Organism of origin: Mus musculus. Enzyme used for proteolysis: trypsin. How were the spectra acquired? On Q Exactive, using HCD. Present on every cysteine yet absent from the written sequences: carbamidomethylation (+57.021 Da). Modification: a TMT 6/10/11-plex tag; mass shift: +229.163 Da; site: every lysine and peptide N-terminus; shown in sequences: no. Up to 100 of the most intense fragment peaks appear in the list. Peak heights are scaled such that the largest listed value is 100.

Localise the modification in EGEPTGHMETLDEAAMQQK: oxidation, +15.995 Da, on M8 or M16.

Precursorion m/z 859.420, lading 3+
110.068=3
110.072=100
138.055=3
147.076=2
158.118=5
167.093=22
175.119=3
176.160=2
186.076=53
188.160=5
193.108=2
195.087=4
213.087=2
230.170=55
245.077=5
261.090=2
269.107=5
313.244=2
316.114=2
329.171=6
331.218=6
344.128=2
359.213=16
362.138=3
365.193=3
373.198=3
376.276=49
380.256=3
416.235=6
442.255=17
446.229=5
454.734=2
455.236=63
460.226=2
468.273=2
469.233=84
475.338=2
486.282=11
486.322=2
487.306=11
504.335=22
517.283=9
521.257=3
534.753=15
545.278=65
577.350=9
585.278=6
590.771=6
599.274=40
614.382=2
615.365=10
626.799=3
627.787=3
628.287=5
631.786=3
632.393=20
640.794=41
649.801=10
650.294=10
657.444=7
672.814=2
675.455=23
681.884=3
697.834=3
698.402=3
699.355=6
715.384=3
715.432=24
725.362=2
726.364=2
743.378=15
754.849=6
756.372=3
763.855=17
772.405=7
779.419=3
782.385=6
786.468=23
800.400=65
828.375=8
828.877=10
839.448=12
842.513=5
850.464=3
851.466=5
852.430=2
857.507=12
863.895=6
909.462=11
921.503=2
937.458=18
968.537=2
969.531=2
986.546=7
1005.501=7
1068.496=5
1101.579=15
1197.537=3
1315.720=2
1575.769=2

Checked against b8++ at 534.753, b9++ at 599.274 and b12++ at 763.855: M16 fits, no fit for M8. The position is M16, as in EGEPTGHMETLDEAAM[Oxidation]QQK.

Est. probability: 0.99
Interpreted peaks:
* 110.072 = imm(H)
* 167.093 = internal-GH-CO
* 195.087 = internal-GH
* 230.170 = tag ion
* 245.077 = internal-DE
* 261.090 = internal-ME
* 269.107 = internal-HM
* 316.114 = internal-DEA
* 331.218 = a1+
* 344.128 = internal-MET-H2O
* 359.213 = b1+
* 362.138 = internal-MET
* 376.276 = y1+
* 416.235 = b2+
* 460.226 = b7-H2O++
* 469.233 = b7++
* 486.322 = y2-H2O+
* 487.306 = y2-NH3+
* 504.335 = y2+
* 517.283 = a3+
* 534.753 = b8++
* 545.278 = b3+
* 599.274 = b9++
* 614.382 = y3-H2O+
* 615.365 = y3-NH3+
* 632.393 = y3+
* 640.794 = b10-H2O++
* 649.801 = b10++
* 715.384 = a5+
* 715.432 = y4-CH4SO+
* 725.362 = b5-H2O+
* 743.378 = b5+
* 754.849 = b12-H2O++
* 763.855 = b12++
* 772.405 = a6+
* 782.385 = b6-H2O+
* 786.468 = y5-CH4SO+
* 800.400 = b6+
* 828.375 = b13++
* 828.877 = b13++ M+1
* 850.464 = y5+
* 857.507 = y6-CH4SO+
* 863.895 = b14++
* 909.462 = a7+
* 921.503 = y6+
* 937.458 = b7+
* 986.546 = y7-CH4SO+
* 1068.496 = b8+
* 1101.579 = y8-CH4SO+
* 1197.537 = b9+